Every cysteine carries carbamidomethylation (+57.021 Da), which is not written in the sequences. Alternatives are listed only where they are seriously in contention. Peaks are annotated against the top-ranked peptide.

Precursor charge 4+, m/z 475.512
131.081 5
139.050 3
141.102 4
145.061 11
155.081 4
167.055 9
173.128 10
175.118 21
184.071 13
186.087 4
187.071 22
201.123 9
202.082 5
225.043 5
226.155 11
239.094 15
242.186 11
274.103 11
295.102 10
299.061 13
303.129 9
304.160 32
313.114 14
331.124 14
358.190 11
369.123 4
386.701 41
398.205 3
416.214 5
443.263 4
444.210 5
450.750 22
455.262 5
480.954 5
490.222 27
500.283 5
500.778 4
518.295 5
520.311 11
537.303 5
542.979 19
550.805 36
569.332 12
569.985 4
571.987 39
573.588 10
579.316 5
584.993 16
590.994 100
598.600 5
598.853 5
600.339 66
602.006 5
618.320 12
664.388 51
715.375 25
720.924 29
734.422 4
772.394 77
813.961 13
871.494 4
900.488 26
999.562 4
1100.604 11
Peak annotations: 145.061 (int GS) | 155.081 (int GP) | 173.128 (int VT-CO) | 175.118 (y1) | 184.071 (int GSG-H2O) | 186.087 (b3) | 187.071 (int GE) | 201.123 (int VT) | 202.082 (int GSG) | 226.155 (int PK) | 242.186 (int LK) | 274.103 (int SGE) | 304.160 (y2) | 331.124 (int GSGE) | 358.190 (y6^2) | 386.701 (y7^2) | 443.263 (y12^3) | 444.210 (int KGEE) | 480.954 (y13^3) | 490.222 (y4) | 500.283 (b11^2) | 542.979 (y15^3) | 550.805 (y10^2) | 571.987 (y16^3) | 590.994 (y17^3) | 600.339 (y11^2) | 618.320 (y5) | 664.388 (y12^2) | 715.375 (y6) | 720.924 (y13^2) | 772.394 (y7) | 813.961 (y15^2) | 900.488 (b10) | 1100.604 (y10)
Top candidate: GAGSGELKVTVKGPKGEER (prob. 0.99)
Formula: C80H139N25O28 | Calculated mass: 1898.0221 Da | Bond coverage: 15 of 18 | Protein's organism: Homo sapiens | Observed mass: 1898.019 Da | Order taken from the database: G1-A2, G5-E6, G16-E17

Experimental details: organism=Homo sapiens. Recorded for this sample: clinical group: rheumatoid arthritis; material: CD14+ monocytes; method: LC-MS/MS Q Exactive. The sample was digested using trypsin. Frag. method: HCD.